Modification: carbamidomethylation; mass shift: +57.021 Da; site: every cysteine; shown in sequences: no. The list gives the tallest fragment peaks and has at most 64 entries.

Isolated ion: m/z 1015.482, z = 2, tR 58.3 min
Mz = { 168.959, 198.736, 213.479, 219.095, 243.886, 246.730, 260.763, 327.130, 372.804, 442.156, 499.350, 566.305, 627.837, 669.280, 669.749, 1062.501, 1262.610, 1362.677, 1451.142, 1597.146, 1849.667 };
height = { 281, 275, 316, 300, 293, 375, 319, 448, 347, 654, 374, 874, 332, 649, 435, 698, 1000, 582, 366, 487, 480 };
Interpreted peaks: 566.305 -> y4; 1062.501 -> y8; 1262.610 -> y10 +SI; 327.130 -> b3 +(+26.02)-DAN; 442.156 -> b4 +D; 669.280 -> b6 +NL
Possible peptides:
* (+26.02)-DANDNLVSIFYADFFPR	tentative
Measured neutral mass: 2028.949 Da

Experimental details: The sample under study is from Flavobacterium johnsoniae UW101. Sample conditions: strain: UW101; material: soluble fraction; extract: SDS-PAGE gel bands, trypsin digest. Proteins were digested with trypsin. Run on Orbitrap Fusion Lumos.